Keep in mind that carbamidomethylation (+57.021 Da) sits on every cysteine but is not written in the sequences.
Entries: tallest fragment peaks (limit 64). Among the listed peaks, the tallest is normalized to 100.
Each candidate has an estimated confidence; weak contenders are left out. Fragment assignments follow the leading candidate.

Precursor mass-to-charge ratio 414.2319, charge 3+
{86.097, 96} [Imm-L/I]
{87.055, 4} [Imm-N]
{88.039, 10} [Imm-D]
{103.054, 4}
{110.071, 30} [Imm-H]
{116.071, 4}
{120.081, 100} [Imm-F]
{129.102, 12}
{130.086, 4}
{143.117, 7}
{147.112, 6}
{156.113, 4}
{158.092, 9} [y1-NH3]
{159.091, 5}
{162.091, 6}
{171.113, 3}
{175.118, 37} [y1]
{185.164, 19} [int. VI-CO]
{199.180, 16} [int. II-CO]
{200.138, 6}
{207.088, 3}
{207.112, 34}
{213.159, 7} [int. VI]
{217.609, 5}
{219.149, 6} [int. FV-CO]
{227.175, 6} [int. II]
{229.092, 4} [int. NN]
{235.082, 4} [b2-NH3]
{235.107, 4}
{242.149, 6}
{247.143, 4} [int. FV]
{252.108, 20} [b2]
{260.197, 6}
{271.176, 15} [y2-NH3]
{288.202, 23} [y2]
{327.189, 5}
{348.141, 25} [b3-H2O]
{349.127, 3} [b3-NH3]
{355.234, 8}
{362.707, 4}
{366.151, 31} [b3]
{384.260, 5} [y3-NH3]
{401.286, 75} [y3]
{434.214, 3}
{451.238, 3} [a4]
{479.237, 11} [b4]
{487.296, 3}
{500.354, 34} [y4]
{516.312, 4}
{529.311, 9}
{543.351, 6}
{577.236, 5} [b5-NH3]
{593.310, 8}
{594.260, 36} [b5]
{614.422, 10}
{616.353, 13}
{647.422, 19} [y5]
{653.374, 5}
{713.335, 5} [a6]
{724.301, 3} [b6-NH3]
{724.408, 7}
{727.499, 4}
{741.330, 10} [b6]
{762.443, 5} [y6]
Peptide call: HNNLDFVIIR
Estimated probability: 99%
Other candidates: none in contention
Modifications: none; Molecular formula: C56H89N17O15; Protein's organism: Mytilus edulis

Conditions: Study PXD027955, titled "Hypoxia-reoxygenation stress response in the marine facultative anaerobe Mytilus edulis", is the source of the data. The sample originates from Mytilus edulis. Sample conditions: material: digestive gland mitochondria; extract: phosphoprotein enrichment; treatment: normoxic control. Enzyme used for proteolysis: trypsin. The instrument was Q Exactive.